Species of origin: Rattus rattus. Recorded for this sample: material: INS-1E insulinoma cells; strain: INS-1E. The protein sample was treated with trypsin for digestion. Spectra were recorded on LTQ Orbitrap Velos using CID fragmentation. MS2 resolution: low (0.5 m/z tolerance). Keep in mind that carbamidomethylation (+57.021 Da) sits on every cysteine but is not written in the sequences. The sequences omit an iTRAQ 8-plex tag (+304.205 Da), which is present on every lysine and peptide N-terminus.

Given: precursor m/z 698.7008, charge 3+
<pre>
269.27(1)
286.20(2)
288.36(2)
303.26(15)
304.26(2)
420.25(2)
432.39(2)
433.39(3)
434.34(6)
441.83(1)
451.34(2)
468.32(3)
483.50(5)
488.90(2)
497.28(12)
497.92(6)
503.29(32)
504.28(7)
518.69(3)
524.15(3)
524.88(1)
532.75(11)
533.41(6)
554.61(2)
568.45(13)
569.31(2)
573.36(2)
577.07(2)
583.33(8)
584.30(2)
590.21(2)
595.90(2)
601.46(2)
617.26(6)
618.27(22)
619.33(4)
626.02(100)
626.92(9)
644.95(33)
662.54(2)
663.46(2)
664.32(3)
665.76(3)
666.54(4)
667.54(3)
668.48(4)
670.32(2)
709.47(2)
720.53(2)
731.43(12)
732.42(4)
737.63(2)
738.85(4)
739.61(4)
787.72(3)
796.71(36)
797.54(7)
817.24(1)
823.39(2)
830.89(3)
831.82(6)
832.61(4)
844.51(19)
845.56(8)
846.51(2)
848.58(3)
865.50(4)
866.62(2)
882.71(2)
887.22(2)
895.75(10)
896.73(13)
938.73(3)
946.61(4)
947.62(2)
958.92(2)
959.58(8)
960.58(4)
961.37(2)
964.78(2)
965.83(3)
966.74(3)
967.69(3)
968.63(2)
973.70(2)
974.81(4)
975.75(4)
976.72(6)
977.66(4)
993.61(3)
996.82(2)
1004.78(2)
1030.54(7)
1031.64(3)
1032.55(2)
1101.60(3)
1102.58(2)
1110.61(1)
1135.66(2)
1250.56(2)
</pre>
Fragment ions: 626.02 b8^2+; 796.71 b11^2+; 503.29 y4; 618.27 y5; 844.51 y7; 303.26 y2; 568.45 b7^2+; 896.73 b13^2+; 497.28 b5^2+; 731.43 y6; 532.75 b6^2+; 959.58 y8; 845.56 y7 iso1; 1030.54 y9; 504.28 y4 iso1; 434.34 b1; 865.50 b4; 732.42 y6 iso1; 619.33 y5 iso1; 1031.64 y9 iso1; 1101.60 y10; 993.61 b5; 1102.58 y10 iso1; 286.20 y2-NH3; 709.47 a3; 573.36 b2-NH3; 1135.66 b7; 866.62 b4 iso1
Proposed sequence: ERFQQAADLIDAEQR - 0.99
PTMs: only the fixed ones; Elemental formula: C82[13C]7H144N27[15N]O30; Calculated mass: 2093.0808 Da; Precursor error: -0.1 ppm; Matched intensity: 59%; Residues whose order the peaks leave open: R2-Q4, A12-E13, Q14-R15